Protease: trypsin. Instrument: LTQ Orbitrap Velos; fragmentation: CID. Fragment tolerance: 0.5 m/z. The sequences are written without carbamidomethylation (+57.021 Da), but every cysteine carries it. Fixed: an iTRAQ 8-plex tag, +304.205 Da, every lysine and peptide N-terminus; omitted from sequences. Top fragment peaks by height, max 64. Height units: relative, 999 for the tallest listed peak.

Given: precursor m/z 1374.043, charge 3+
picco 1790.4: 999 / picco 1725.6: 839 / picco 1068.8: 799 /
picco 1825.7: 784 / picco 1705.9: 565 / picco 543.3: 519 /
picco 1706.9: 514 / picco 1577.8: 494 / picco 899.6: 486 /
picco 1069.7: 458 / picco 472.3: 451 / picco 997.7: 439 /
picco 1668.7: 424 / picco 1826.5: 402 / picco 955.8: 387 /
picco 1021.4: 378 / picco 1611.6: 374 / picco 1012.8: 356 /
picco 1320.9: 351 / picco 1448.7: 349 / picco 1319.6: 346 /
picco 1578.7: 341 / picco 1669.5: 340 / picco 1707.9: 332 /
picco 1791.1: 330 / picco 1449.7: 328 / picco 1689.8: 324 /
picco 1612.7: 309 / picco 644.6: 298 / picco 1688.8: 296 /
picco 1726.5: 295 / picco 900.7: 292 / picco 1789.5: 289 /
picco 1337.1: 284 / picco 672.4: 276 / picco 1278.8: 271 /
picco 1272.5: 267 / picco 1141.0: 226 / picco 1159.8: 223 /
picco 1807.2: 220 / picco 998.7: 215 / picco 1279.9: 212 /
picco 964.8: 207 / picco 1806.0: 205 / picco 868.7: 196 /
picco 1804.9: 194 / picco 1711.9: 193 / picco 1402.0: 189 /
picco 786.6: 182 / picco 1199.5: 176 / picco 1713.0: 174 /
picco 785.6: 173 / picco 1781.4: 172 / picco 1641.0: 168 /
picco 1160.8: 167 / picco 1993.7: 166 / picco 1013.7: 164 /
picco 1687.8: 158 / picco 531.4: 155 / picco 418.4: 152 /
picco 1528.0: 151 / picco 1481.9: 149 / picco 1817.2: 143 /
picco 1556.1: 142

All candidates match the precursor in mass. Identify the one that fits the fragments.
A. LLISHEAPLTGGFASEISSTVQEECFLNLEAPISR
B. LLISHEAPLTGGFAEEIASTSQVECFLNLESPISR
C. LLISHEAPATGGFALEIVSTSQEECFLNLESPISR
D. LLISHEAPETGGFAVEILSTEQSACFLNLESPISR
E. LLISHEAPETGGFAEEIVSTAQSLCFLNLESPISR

Answer: A

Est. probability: 99%
Matched peaks:
| m/z | ion |
|---|---|
| 472.3 | y4 |
| 543.3 | y5 |
| 672.4 | y6 |
| 785.6 | y7 |
| 899.6 | y8 |
| 1012.8 | y9 |
| 1159.8 | y10 |
| 1319.6 | y11 |
| 1448.7 | y12 |
| 1577.8 | y13 |
| 1705.9 | y14 |
| 1804.9 | y15 |
| 418.4 | b1 |
| 531.4 | b2 |
| 644.6 | b3 |
| 868.7 | b5 |
| 997.7 | b6 |
| 1068.8 | b7 |
| 1278.8 | b9 |
| 1641.0 | b13 |
| 1711.9 | b14 |
| 964.8 | b16++ |
| 1021.4 | b17++ |
| 1272.5 | b22++ |
| 1337.1 | b23++ |
| 1611.6 | b27++ |
| 1668.7 | b28++ |
| 1789.5 | b30++ |
| 1687.8 | y14-H2O |
| 1688.8 | y14-NH3 |
| 1199.5 | b21-H2O++ |
| 900.7 | y8 isotope |
| 998.7 | b6 isotope |
| 1013.7 | y9 isotope |
| 1069.7 | b7 isotope |
| 1160.8 | y10 isotope |
| 1279.9 | b9 isotope |
| 1449.7 | y12 isotope |
| 1578.7 | y13 isotope |
| 1689.8 | y14-NH3 isotope |
| 1706.9 | y14 isotope |
| 1713.0 | b14 isotope |
| 1806.0 | y15 isotope |